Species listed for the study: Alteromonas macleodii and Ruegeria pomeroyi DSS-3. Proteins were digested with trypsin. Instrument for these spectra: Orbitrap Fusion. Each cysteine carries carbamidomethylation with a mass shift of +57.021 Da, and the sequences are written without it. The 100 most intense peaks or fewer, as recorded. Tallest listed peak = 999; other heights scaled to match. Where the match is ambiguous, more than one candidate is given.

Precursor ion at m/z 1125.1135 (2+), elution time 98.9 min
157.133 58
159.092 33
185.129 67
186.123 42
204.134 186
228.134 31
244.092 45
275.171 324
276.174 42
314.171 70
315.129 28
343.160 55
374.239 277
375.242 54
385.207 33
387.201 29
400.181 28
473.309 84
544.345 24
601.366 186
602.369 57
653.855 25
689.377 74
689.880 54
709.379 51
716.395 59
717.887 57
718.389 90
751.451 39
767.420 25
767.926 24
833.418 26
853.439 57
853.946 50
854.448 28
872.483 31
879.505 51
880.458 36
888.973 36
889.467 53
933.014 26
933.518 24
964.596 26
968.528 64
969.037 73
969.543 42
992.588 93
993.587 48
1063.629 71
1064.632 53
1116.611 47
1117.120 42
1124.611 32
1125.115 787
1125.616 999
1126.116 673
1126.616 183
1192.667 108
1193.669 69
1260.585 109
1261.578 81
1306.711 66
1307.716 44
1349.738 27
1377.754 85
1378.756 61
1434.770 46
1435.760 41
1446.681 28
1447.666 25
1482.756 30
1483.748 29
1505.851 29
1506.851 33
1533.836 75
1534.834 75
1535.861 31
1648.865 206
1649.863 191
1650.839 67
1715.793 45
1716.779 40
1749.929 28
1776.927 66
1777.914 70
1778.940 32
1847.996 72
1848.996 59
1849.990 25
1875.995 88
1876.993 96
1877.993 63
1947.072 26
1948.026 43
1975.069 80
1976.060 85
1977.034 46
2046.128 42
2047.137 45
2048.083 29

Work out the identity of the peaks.
204.134: y2
275.171: y3
374.239: y4
473.309: y5
544.345: y6
601.366: y7
716.395: y8
872.483: y10
933.014: y19++
968.528: y20++
185.129: b2
314.171: b3
385.207: b4
751.451: b7
879.505: b8
992.588: b9
1063.629: b10
1192.667: b11
1306.711: b12
653.855: b12++
1377.754: b13
689.377: b13++
1434.770: b14
717.887: b14++
1533.836: b15
767.420: b15++
1648.865: b16
853.439: b17++
1776.927: b18
888.973: b18++
1875.995: b19
1975.069: b20
186.123: y2-H2O
1847.996: y19-NH3
2048.083: y21-NH3
709.379: b14-NH3++
880.458: b18-NH3++
157.133: a2
964.596: a9
1505.851: a15
1947.072: a20
1116.611: parent-NH3++
1125.115: parent++
228.134: int AGV
244.092: int EN
315.129: int AEN
343.160: int AGVD
276.174: y3 isotope
375.242: y4 isotope
602.369: y7 isotope
689.880: b13++ isotope
718.389: b14++ isotope
767.926: b15++ isotope
853.946: b17++ isotope
854.448: b17++ 2nd isotope
933.518: y19++ isotope
969.037: y20++ isotope
969.543: y20++ 2nd isotope
993.587: b9 isotope
1064.632: b10 isotope
1117.120: parent-NH3++ isotope
1125.616: parent++ isotope
1126.116: parent++ 2nd isotope
1126.616: parent++ 3rd isotope
1193.669: b11 isotope
1307.716: b12 isotope
1378.756: b13 isotope
1506.851: a15 isotope
1534.834: b15 isotope
1649.863: b16 isotope
1848.996: y19-NH3 isotope
1849.990: y19-NH3 2nd isotope
1876.993: b19 isotope
1877.993: b19 2nd isotope
1976.060: b20 isotope

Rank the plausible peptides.
  AIEAPLRQIAENAGVDGAVVAGK: confident

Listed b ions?
b2, b3, b4, b7, b8, b9, b10, b11, b12, b13, b14, b15, b16, b17, b18, b19 and b20.